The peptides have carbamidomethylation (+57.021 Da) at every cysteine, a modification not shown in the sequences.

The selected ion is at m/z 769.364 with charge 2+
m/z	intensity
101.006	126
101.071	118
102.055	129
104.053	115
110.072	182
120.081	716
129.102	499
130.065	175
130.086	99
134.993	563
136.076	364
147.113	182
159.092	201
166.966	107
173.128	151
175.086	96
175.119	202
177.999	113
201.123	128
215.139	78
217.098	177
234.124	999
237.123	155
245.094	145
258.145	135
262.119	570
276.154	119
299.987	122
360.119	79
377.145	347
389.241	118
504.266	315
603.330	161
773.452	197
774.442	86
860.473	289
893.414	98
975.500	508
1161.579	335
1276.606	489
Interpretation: NFDWDSGLVDIEK (prob. 0.99)
Modifications: none | Elemental formula: C69H100N16O24 | Theoretical neutral mass: 1536.7096 Da | Species: Homo sapiens | Observed mass: 1536.713 Da
Explained peaks: immonium E 102.06; immonium F 120.08; y1-H2O 129.10; y1-NH3 130.09; y1 147.11; immonium W 159.09; a2 234.12; b2-NH3 245.09; y2-H2O 258.15; b2 262.12; y2 276.15; b3-NH3 360.12; b3 377.15; y3 389.24; y4 504.27; y5 603.33; y8 860.47; y9 975.50; y10 1161.58; y11 1276.61

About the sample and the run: The sample comes from Homo sapiens. Recorded for this sample: run type: fraction series; material: ureter tissue; clinical group: healthy; extract: whole tissue protein extract, OFFGel isoelectric focusing prefractionation, tryptic digest; method: Q Exactive, 120 min reversed-phase gradient, DDA; fraction: OFFGel fraction 3. These are HCD spectra.